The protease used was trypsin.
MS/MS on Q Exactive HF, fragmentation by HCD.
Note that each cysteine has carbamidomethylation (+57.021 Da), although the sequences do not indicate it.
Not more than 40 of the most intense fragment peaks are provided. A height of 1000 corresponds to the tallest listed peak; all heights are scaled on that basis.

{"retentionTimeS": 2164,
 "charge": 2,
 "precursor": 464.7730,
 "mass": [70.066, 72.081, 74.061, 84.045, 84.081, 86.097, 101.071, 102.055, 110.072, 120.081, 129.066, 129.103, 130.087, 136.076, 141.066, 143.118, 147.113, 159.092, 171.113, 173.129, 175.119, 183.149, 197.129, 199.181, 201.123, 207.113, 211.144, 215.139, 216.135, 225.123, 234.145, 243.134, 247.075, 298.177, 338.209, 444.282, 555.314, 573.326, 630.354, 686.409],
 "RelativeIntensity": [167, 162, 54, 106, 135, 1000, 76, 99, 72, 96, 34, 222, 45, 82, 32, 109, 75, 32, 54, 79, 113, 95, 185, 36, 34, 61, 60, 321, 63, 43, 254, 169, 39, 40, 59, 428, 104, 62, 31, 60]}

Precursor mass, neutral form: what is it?
927.531 Da, which is the difference m/z − 1.00728 multiplied by 2.

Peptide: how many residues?
8 residues.

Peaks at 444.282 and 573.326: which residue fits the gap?
The match is glutamate (E): gap 129.044, residue mass 129.043.

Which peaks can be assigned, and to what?
147.113 y1, 234.145 y2, 444.282 y4, 573.326 y5, 686.409 y6, 243.134 b2, 129.103 y1-H2O, 130.087 y1-NH3, 216.135 y2-H2O, 555.314 y5-H2O, 225.123 b2-H2O, 338.209 b3-H2O, 102.055 a1, 215.139 a2, 173.129 IS-CO internal, 183.149 PI-CO internal, 201.123 IS internal, 211.144 PI internal, 298.177 PIS internal, 70.066 imm P, 84.045 imm E-H2O, 84.081 imm K-NH3, 86.097 imm L/I

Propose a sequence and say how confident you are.
ELLEPISK
Assignment confidence: 99%

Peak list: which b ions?
b2.

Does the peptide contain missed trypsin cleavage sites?
Missed cleavages: none.